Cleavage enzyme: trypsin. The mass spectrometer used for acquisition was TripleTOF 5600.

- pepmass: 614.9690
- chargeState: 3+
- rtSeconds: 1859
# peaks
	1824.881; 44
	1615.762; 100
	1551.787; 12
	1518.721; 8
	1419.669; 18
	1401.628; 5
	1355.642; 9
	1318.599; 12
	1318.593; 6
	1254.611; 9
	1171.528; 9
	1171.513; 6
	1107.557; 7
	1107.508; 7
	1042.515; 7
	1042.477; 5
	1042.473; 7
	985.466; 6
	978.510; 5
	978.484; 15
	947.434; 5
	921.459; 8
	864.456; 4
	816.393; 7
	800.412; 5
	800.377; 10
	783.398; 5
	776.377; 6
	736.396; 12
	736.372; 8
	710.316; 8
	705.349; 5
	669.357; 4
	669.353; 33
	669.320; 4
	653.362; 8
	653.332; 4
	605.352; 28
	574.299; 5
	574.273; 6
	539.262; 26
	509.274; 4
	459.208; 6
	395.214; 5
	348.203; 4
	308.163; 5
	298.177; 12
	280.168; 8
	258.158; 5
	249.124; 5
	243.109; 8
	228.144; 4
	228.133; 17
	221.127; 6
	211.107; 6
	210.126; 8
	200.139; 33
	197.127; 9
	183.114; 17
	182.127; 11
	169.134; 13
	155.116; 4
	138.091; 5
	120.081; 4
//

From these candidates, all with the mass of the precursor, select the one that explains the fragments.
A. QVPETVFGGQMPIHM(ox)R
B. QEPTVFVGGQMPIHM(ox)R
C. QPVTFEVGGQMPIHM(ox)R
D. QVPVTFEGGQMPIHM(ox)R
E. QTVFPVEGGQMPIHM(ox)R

D
The number of matched b and y ions is 8 for A, 5 for B, 6 for C, 12 for D and 6 for E.

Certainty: very high, 98%
Peak assignments: 459.208 = y3, 669.353 = y5, 800.377 = y6, 985.466 = y8, 1042.477 = y9, 1171.528 = y10, 1318.599 = y11, 1419.669 = y12, 710.316 = y12++, 1518.721 = y13, 1615.762 = y14, 539.262 = y14+++, 228.133 = b2, 395.214 = y3-CH4SO, 605.352 = y5-CH4SO, 978.484 = y9-CH4SO, 1355.642 = y12-CH4SO, 1401.628 = y12-H2O, 210.126 = b2-H2O, 211.107 = b2-NH3, 308.163 = b3-NH3, 783.398 = b7-H2O, 200.139 = a2, 169.134 = int VP-CO, 197.127 = int VP, 221.127 = int TF-CO, 243.109 = int GGQ, 249.124 = int TF, 298.177 = int PVT, 348.203 = int PIH, 120.081 = imm F